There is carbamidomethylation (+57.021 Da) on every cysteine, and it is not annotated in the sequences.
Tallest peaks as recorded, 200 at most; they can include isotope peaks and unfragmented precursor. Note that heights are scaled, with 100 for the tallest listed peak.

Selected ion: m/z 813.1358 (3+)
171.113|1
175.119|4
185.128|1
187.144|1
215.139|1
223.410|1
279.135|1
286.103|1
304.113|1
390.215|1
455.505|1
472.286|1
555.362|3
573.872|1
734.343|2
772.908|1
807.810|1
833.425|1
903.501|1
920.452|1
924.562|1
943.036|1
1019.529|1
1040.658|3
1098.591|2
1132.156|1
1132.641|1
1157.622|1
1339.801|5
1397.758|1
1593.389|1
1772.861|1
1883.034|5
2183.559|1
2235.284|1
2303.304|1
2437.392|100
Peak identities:
175.119	y1 +R
472.286	y4 +PTV
1040.658	y9
1339.801	y12 +GLE
1883.034	y17
185.128	b2 +IA
555.362	b5 +ITR
1098.591	b10
924.562	y8-17
2437.392	parent
Putative peptide: IAITRPPFSDGLEVTIVRPTVR (0.60)

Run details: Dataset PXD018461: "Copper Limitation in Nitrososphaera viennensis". Source organism: Nitrososphaera viennensis EN76. Sample details: strain: EN76; material: cells; treatment: copper limitation (TETA chelator); time: 13 days; extract: TRIzol protein extract. Protease used: trypsin. Instrument used: Q Exactive Plus. Multiply charged fragments may be listed at their singly charged m/z, since the data were charge-deconvoluted.